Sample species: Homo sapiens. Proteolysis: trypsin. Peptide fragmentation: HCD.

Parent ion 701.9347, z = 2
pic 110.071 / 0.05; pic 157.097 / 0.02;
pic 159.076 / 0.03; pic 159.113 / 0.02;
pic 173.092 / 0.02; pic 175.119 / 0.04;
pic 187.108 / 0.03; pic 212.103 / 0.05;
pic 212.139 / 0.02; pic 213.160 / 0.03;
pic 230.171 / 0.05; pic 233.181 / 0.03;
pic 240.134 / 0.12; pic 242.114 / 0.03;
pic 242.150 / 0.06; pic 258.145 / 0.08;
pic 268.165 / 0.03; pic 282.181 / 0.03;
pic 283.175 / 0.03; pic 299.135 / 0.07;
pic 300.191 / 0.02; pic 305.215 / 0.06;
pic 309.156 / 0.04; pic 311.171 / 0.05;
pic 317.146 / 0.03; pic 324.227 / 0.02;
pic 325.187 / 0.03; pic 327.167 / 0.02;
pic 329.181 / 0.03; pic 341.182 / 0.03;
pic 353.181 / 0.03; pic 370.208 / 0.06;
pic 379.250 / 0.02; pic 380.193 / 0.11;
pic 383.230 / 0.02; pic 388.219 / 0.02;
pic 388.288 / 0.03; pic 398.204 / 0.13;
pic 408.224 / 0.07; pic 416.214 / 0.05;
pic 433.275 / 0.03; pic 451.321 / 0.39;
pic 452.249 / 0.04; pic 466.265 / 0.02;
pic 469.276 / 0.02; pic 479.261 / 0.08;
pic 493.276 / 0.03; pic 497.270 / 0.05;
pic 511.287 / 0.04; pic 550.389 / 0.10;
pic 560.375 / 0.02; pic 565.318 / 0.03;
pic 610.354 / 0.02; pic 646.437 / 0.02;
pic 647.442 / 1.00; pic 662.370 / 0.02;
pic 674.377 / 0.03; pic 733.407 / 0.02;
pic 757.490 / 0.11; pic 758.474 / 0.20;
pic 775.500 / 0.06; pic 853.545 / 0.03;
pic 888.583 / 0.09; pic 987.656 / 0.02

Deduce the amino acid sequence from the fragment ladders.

A neutral mass of 1401.855 Da follows from the precursor at m/z 701.9347 with charge 2+.

y series, reading in from the C-terminus, initial value water plus a proton (19.018):
y1 451.321: +432.303 = K(+304.21)
y2 550.389: +99.068 = V
y3 647.442: +97.053 = P
y4 775.500: +128.058 = Q
y5 888.583: +113.083 = L/I
y6 987.656: +99.073 = V
Going from the last y ion to the whole peptide (MH+): 415.21 = unidentified residues

b ladder (N-terminus first), start = proton (1.007):
b(n) 157.097: +156.090 = a gap that may be R, or G + V (this step gives no order)
b(n) 258.145: +101.048 = T
b(n) 329.181: +71.036 = A
b(n) 416.214: +87.033 = S

Partial sequence: (156.090 Da)TASVLQPVK(+304.21). L = Leu or Ile.

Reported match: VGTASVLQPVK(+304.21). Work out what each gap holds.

156.090 = VG (calculated 156.090)
Peptide mass: 1401.852 Da (calculated).

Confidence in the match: 99%
Peak assignments:
- y1+, 451.321
- y2+, 550.389
- y3+, 647.442
- y4+, 775.500
- y5+, 888.583
- y6+, 987.656
- b2+, 157.097
- b3+, 258.145
- b4+, 329.181
- b5+, 416.214
- y4-H2O+, 757.490
- y4-NH3+, 758.474
- b3-H2O+, 240.134
- b4-H2O+, 311.171
- b5-H2O+, 398.204
- b6-H2O+, 497.270
- b7-H2O+, 610.354
- a5+, 388.219
- int(GT), 159.076
- int(SV-CO), 159.113
- int(TA), 173.092
- int(SV), 187.108
- int(VL), 213.160
- int(LQ), 242.150
- int(SVL-H2O), 282.181
- int(SVL), 300.191
- int(GTAS), 317.146
- int(QPV), 325.187
- intact tag, 305.215